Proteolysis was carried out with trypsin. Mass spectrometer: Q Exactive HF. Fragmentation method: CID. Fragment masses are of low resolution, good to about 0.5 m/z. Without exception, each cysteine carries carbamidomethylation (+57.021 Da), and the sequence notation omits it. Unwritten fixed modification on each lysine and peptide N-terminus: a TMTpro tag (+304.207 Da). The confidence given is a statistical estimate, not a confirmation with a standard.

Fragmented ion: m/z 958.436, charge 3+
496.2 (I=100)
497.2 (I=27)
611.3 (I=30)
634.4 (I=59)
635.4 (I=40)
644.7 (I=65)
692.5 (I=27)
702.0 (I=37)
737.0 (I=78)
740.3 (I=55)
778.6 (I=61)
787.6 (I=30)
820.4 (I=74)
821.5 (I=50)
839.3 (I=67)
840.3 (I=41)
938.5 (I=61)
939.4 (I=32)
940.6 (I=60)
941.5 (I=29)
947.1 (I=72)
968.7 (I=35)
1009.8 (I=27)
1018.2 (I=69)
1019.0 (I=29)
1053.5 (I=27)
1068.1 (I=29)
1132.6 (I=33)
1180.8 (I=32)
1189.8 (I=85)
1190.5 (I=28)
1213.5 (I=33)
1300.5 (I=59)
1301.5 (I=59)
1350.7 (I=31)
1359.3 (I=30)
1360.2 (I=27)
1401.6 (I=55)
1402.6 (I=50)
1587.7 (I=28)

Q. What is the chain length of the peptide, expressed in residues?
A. It contains 22 residues.

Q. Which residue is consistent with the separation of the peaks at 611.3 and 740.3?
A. Difference 129.0, in line with glutamate (E) (residue mass 129.0).

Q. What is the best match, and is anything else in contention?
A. ETVWHTNDNATSCDVVEDTGYR (firm, 99%)

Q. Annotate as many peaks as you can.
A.
mz,ion
496.2,y4
1189.8,b18++
737.0,y13++ or b10++
820.4,b4
1018.2,b15++
839.3,y7
938.5,y8
778.6,b11-H2O++
1301.5,y11 13C
1300.5,y11
634.4,b3
740.3,y6
1401.6,y12
821.5,b4 13C
1402.6,y12 13C
840.3,y7 13C
968.7,b14++
1213.5,y10
939.4,y8 13C
611.3,y5
787.6,b11++
497.2,y4 13C
1053.5,y9
692.5,y12-H2O++ or b9-H2O++